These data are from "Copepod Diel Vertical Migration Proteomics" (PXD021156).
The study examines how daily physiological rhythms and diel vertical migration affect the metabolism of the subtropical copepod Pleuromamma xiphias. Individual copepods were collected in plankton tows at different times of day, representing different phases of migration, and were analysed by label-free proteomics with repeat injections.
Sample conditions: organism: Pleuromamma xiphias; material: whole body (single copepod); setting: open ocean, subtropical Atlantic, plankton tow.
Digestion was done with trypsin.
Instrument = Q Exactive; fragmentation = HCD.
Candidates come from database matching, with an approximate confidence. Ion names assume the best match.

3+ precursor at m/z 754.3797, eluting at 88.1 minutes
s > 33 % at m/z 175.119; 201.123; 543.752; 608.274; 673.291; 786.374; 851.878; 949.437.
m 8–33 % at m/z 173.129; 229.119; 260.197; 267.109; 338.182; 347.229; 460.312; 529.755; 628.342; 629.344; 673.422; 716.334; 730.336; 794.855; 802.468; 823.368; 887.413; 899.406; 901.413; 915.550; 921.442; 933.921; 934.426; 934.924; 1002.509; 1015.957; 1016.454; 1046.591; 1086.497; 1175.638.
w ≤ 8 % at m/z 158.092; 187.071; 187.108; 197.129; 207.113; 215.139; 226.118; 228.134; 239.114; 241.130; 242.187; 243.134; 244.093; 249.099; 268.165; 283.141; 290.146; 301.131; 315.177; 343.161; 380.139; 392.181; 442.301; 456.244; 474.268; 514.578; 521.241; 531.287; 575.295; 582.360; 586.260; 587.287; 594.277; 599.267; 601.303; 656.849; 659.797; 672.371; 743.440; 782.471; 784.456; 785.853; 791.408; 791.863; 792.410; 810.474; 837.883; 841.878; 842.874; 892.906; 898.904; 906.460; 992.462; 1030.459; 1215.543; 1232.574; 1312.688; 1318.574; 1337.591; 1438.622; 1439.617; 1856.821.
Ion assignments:
260.197: y2
347.229: y3
460.312: y4
673.422: y7
802.468: y8
915.550: y9
1046.591: y10
1175.638: y11
1312.688: y12
656.849: y12(2+)
673.291: b6
786.374: b7
949.437: b8
1086.497: b9
543.752: b9(2+)
1215.543: b10
608.274: b10(2+)
730.336: b12(2+)
794.855: b13(2+)
823.368: b14(2+)
851.878: b15(2+)
901.413: b16(2+)
242.187: y2-H2O
442.301: y4-H2O
784.456: y8-H2O
241.130: b2-NH3
599.267: b10-H2O(2+)
785.853: b13-H2O(2+)
842.874: b15-H2O(2+)
892.906: b16-NH3(2+)
992.462: b18-H2O(2+)
921.442: a8
173.129: int IS-CO
187.071: int EG
201.123: int IS
215.139: int IE-CO
229.119: int DL
239.114: int HE-CO
243.134: int IE
244.093: int EGG
249.099: int HE-H2O
267.109: int HE
301.131: int YH
343.161: int NDL
392.181: int DLY
First choice: TREGNDLYHEMIEGGVISLK, high, 99%
Molecular formula: C97H157N27O33S
Calculated mass: 2260.1158 Da
Error: +0.7 ppm
Backbone bonds with an ion: 13 of 19
Observed mass: 2260.117 Da
Stretches of unproven order: T1-D6, L19-K20